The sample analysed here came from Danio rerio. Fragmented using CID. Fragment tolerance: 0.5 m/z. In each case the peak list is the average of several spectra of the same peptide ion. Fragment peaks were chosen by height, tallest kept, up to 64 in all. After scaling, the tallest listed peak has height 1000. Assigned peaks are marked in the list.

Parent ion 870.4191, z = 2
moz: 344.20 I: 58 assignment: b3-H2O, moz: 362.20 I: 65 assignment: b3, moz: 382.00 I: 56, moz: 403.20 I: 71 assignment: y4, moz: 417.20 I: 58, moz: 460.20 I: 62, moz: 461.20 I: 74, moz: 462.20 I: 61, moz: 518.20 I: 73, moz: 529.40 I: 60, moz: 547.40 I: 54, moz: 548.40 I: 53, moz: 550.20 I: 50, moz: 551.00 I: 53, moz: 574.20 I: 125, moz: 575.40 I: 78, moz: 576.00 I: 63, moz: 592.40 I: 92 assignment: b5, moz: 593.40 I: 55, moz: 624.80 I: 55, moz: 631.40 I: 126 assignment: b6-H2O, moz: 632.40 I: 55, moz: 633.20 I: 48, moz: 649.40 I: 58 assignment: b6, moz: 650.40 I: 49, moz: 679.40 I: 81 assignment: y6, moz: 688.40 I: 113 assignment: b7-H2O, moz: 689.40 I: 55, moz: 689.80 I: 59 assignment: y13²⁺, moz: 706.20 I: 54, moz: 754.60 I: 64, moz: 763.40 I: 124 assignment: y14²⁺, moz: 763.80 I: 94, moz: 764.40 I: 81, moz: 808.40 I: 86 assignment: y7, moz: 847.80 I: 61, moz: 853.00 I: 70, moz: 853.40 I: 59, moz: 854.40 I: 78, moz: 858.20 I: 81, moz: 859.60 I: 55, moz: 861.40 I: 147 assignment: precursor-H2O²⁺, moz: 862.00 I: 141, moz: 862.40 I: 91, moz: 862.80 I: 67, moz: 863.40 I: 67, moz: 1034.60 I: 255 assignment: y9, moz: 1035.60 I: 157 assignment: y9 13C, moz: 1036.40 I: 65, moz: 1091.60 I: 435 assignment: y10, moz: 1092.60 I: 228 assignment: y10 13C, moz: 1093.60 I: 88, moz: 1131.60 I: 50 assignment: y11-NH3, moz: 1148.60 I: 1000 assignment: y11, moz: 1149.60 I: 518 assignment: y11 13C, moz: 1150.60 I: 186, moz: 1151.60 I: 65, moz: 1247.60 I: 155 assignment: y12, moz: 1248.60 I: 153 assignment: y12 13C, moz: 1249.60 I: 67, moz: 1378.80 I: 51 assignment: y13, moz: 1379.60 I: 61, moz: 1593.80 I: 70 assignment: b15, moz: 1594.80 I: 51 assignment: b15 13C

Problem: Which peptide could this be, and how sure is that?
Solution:
- LTFMVGGPEEEFNAAK [confident, 99%]

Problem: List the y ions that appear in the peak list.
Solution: y4, y6, y7, y9, y10, y11, y12, y13 and y14.

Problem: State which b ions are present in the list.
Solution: b3, b5, b6 and b15.

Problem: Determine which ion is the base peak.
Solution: m/z 1148.60 is assigned as y11, that is, the last 11 residues (GGPEEEFNAAK), charge 1+.

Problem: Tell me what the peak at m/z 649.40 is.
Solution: m/z 649.40 is labelled b6, which refers to the first 6 residues (LTFMVG), charge 1+.